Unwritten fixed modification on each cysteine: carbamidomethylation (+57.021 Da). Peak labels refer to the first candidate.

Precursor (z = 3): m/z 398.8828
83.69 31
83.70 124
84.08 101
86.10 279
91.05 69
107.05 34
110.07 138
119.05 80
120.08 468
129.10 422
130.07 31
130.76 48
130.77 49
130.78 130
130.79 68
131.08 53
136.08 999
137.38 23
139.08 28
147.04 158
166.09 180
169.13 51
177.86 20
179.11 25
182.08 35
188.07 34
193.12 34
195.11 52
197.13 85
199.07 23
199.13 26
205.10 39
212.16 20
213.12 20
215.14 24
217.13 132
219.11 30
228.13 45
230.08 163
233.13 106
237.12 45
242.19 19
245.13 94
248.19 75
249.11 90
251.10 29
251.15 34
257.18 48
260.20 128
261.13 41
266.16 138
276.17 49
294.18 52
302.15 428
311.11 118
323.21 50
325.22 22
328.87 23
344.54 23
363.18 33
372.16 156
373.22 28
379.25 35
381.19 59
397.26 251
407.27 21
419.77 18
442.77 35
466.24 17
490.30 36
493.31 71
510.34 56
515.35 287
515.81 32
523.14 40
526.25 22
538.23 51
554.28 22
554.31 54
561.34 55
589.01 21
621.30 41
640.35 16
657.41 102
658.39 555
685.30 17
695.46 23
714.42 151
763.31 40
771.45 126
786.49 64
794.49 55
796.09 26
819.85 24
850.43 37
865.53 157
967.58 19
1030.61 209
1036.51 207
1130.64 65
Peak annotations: 260.20 (y2); 397.26 (y3); 199.13 (y3++); 510.34 (y4); 657.41 (y5); 771.45 (y6); 442.77 (y7++); 311.11 (b2); 538.23 (b4); 685.30 (b5); 242.19 (y2-H2O); 379.25 (y3-H2O); 493.31 (y4-NH3); 967.58 (y8-CH4SO); 621.30 (b5-CH4SO); 84.08 (K-NH3 immonium); 86.10 (L/I immonium); 110.07 (H immonium); 120.08 (F immonium); 136.08 (Y immonium)
Candidate sequences:
* YM[Oxidation]INFIHKL (prob. 99%)
Modified residues: oxidation on M2; Calculated monoisotopic mass: 1193.6267 Da; Precursor mass error: -0.1 ppm; Explained intensity: 33%; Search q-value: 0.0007; Order taken from the database: Y1-M2, K8-L9

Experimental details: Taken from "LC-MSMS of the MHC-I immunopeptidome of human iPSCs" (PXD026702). Sample from Homo sapiens. The peptides were measured without protease digestion. The instrument in this experiment was Q Exactive HF.